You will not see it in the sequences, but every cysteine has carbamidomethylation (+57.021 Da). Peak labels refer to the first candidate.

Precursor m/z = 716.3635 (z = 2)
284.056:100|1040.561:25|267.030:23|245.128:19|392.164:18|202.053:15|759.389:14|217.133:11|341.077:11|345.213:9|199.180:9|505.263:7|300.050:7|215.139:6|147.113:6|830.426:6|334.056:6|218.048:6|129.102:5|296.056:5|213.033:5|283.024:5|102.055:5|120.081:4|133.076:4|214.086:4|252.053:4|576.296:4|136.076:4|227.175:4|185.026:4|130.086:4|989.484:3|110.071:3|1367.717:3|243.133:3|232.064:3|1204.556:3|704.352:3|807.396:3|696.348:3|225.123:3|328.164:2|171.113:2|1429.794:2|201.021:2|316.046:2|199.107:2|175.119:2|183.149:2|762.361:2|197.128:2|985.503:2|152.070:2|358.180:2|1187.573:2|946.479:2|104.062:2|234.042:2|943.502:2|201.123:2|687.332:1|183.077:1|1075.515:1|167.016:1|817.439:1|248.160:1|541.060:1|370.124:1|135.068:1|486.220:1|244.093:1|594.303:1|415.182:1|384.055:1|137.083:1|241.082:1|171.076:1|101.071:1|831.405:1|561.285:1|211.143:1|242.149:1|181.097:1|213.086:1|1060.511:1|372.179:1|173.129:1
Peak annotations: [(147.113, "y1 +K"), (248.160, "y2 +T"), (345.213, "y3 +P"), (561.285, "y5 +SE"), (759.389, "y7 +PT"), (830.426, "y8 +A"), (943.502, "y9 +I"), (1040.561, "y10 +P"), (594.303, "y11²⁺ +M[Oxidation]"), (245.128, "b2 +PF"), (392.164, "b3 +M[Oxidation]"), (129.102, "y1-H2O"), (130.086, "y1-NH3"), (328.164, "b3-CH4SO"), (217.133, "a2"), (358.180, "int. M[Oxidation]PI"), (415.182, "int. PTSE"), (102.055, "Imm-E"), (120.081, "Imm-F")]
Top candidate: PFM[Oxidation]PIAPTSEPTK
Estimated confidence: confident
Next best: none found
Modified residues: oxidation on M3 | Elemental formula: C65H102N14O20S | Explained intensity: 30% | Bonds covered: 9 of 12 | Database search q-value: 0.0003 | Protein's organism: Danio rerio | Neutral mass: 1430.712 Da

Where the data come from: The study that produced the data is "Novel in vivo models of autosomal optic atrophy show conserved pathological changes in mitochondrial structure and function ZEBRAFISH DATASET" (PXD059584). Source organism: Danio rerio. Recorded for this sample: material: larval heads. Protease used: trypsin. Acquired on Q Exactive. Fragment m/z values are singly charged equivalents where a charge could be assigned, and as recorded otherwise.